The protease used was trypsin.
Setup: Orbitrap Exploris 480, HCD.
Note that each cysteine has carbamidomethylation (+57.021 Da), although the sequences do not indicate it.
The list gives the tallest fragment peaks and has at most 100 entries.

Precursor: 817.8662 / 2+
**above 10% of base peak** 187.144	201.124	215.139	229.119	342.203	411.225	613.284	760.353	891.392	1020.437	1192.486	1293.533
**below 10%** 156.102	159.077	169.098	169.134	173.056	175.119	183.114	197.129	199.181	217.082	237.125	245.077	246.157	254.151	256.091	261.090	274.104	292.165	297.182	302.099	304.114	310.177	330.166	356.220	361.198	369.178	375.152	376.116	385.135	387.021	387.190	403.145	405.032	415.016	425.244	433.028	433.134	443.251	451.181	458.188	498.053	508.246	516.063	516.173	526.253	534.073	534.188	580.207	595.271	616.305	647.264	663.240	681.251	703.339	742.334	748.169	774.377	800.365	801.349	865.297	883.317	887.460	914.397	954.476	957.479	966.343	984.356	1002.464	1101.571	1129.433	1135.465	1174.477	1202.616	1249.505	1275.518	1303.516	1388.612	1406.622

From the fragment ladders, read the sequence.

The precursor sits at m/z 817.8662 with charge 2+, so the neutral mass is 1633.718 Da.

y series, read from the C-terminus, beginning at water plus a proton (19.018):
y2 310.177: +291.159 = possibly K + Y
y3 411.225: +101.048 = T
y4 526.253: +115.028 = D
y5 613.284: +87.031 = S
y6 760.353: +147.069 = F
y7 891.392: +131.039 = M
y8 1020.437: +129.045 = E
y9 1135.465: +115.028 = D
y10 1192.486: +57.021 = G
y11 1293.533: +101.047 = T
y12 1406.622: +113.089 = L/I
Gap between the last y ion and the whole peptide (MH+): 228.10 = possibly D + L/I, or E + V, or M + P, or N + N

From a start of one proton (1.007), the b ions read from the N-terminal end:
b2 229.119: +228.112 = possibly D + L/I, or E + V, or M + P
b3 342.203: +113.084 = L/I
b4 443.251: +101.048 = T

The steps fix (228.112 Da)LTGDEMFSDT(291.159 Da), where a mass stands for residues that they leave open. I and L are not distinguished.

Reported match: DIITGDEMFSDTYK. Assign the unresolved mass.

The gap of 228.112 is DI, calculated 228.111.
The gap of 291.159 is YK, calculated 291.158.
Calculated mass 1633.718 Da; observed 1633.718 Da.

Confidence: 99%
What each peak is: 310.177 (y2 +YK), 411.225 (y3 +T), 526.253 (y4 +D), 613.284 (y5 +S), 760.353 (y6 +F), 891.392 (y7 +M), 1020.437 (y8 +E), 1135.465 (y9 +D), 1192.486 (y10 +G), 1293.533 (y11 +T), 647.264 (y11^2), 1406.622 (y12 +I), 229.119 (b2 +DI), 342.203 (b3 +I), 443.251 (b4 +T), 292.165 (y2-H2O), 508.246 (y4-H2O), 595.271 (y5-H2O), 1174.477 (y10-H2O), 1275.518 (y11-H2O), 1388.612 (y12-H2O), 425.244 (b4-H2O), 201.124 (a2), 159.077 (internal-TG), 173.056 (internal-GD), 187.144 (internal-IT-CO), 197.129 (internal-IT-H2O), 215.139 (internal-IT), 217.082 (internal-DT), 245.077 (internal-DE), 256.091 (internal-TGD-H2O), 261.090 (internal-EM), 274.104 (internal-TGD), 302.099 (internal-GDE), 304.114 (internal-SDT), 376.116 (internal-DEM), 387.190 (internal-ITGD), 403.145 (internal-TGDE), 451.181 (internal-FSDT)